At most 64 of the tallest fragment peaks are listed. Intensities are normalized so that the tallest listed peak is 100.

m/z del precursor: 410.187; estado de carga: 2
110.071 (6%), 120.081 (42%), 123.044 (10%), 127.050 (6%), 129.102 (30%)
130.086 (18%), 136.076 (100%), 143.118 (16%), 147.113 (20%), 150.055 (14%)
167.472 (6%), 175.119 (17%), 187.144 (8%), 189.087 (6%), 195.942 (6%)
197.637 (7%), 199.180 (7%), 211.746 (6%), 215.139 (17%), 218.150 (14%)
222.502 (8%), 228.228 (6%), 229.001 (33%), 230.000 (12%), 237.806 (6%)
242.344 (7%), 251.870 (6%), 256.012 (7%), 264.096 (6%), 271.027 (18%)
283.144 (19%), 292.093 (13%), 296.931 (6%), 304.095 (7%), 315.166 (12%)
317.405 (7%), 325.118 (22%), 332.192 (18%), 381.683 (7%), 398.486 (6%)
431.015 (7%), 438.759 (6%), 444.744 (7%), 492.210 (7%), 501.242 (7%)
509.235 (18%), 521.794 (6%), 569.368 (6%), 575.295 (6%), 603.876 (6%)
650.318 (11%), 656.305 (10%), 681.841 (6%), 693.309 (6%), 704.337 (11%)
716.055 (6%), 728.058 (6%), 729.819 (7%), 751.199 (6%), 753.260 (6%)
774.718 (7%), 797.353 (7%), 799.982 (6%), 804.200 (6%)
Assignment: [+42.0106]-M[+15.9949]GGPSGQK
Assignment confidence: fairly confident
PTMs: acetylation on the N-terminus and oxidation on M1; Elemental formula: C32H54N10O13S; Matched intensity: 14%; Bonds covered: 3 of 7; From protein: Bms1-type G domain-containing protein (CHLRE_16g673700v5, A0A2K3CVJ5); Location: 1-8; Taxon: Chlamydomonas reinhardtii; Neutral mass: 818.359 Da
Fragment ions: 129.102 = y1-H2O; 147.113 = y1; 332.192 = y3; 130.086 = y1-NH3; 315.166 = y3-NH3; 304.095 = b3

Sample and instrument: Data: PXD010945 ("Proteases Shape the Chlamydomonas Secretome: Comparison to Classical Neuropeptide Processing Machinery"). The sample is from Chlamydomonas reinhardtii. Conditions of this sample: material: soluble secretome of mating gametes; extract: SDS-PAGE gel slice, tryptic digest. Peptides were produced with trypsin as the protease. Data were collected on Orbitrap Fusion.